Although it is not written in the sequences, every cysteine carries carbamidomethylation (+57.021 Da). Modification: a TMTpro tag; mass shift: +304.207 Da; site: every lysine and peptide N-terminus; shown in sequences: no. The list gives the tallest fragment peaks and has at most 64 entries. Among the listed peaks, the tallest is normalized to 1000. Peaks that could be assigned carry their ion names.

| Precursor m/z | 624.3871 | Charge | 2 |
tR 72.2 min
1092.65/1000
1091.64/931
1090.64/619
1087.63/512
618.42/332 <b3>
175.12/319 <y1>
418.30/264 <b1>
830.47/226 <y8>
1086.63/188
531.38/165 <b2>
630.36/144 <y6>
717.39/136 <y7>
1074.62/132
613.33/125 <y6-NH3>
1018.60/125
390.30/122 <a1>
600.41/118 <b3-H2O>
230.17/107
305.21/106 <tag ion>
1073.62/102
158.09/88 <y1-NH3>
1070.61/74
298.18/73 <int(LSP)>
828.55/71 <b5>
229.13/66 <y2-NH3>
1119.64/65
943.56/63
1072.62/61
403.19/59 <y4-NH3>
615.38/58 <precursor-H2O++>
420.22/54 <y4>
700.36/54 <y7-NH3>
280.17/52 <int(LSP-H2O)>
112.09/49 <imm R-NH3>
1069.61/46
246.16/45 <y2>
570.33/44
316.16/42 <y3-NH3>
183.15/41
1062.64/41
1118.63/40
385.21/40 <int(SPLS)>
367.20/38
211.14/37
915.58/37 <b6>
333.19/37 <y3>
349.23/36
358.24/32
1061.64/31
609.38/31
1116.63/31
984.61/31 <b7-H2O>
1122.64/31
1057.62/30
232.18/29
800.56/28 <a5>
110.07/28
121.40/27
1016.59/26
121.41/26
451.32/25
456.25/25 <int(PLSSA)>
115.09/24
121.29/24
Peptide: LLSPLSSAR (confidence 99%)
Modified residues: only the fixed ones
Formula: C49[13C]7H99N13[15N]2O16
Calculated mass: 1246.7570 Da
Precursor mass error: +2.1 ppm
Intensity explained: 39%
Bond coverage: 7 of 8
Species: Homo sapiens
Neutral mass: 1246.760 Da
Residues the ladder does not order: P4-L5

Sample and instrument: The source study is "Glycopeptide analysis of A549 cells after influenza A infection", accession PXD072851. The sample: organism: Homo sapiens; influenza A virus; strain: A549; material: cells; fraction: F14. Enzyme used for proteolysis: trypsin. Acquired with HCD fragmentation.